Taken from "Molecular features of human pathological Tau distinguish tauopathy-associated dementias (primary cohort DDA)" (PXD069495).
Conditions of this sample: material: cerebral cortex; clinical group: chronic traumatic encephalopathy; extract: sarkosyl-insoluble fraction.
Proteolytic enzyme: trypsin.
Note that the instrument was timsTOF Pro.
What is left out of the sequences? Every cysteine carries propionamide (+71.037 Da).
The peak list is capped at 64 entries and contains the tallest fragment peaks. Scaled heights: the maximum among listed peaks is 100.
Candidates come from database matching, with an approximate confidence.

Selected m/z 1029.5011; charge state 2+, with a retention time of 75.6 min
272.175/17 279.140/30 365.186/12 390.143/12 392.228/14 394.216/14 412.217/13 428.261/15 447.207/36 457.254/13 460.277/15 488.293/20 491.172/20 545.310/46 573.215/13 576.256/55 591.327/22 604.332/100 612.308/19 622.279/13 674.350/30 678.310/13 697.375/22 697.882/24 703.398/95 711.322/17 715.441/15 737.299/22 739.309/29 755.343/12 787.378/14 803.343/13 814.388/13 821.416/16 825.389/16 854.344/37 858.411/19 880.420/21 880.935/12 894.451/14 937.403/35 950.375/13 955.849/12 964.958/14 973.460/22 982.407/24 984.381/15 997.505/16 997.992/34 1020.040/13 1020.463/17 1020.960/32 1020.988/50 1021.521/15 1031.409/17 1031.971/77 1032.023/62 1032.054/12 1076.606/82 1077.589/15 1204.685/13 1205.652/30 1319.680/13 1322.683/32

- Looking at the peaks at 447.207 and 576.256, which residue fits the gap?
  The spacing of 129.049 matches glutamate (E), whose residue mass is 129.043.

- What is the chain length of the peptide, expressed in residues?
  17 amino acid residues.

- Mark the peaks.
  [(272.18, "a2"), (447.21, "b3"), (460.28, "y4"), (576.26, "b4"), (604.33, "y6"), (703.40, "y7"), (711.32, "a5"), (739.31, "b5"), (854.34, "b6"), (982.41, "b7"), (997.51, "prec-CH4SO 2+"), (1020.99, "prec-NH3 2+"), (1076.61, "y10"), (1319.68, "y12")]

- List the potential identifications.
  IWM(+15.99)EYDQPLYVGSAELK - 95%; IW(+15.99)MEYDQPLYVGSAELK - 5%
Positional isomers that this scan does not fully resolve.